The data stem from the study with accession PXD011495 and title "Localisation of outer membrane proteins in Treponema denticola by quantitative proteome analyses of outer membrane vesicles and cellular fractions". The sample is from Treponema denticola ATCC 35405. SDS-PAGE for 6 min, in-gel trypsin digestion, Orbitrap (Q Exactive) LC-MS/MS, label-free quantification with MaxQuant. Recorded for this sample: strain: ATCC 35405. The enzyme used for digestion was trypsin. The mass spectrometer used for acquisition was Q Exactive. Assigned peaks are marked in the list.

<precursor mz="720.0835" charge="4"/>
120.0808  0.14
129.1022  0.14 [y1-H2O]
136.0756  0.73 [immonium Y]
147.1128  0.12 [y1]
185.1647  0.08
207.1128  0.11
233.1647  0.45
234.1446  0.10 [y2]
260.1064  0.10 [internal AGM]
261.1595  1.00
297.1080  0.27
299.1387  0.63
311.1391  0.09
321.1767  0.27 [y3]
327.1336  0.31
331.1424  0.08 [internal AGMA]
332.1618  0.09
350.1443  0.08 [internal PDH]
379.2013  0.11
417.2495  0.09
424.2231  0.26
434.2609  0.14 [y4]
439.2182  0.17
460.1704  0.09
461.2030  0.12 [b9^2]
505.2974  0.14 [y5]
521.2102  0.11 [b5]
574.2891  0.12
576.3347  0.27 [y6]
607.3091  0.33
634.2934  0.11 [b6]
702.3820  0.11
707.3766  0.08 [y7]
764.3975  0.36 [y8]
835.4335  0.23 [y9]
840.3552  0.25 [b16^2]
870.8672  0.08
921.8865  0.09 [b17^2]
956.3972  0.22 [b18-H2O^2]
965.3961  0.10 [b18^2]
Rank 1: GNPDHIEASNASHYGEYSIAGMAALSSK
Estimated confidence: very high
Monoisotopic mass: 2876.3035 Da
Mass error: +0.5 ppm
Cleavages seen: 15 of 27
Protein match: Glycine reductase complex selenoprotein GrdB2 (grdB-2, Q73KU8)
Species: Treponema denticola
Precursor neutral mass: 2876.305 Da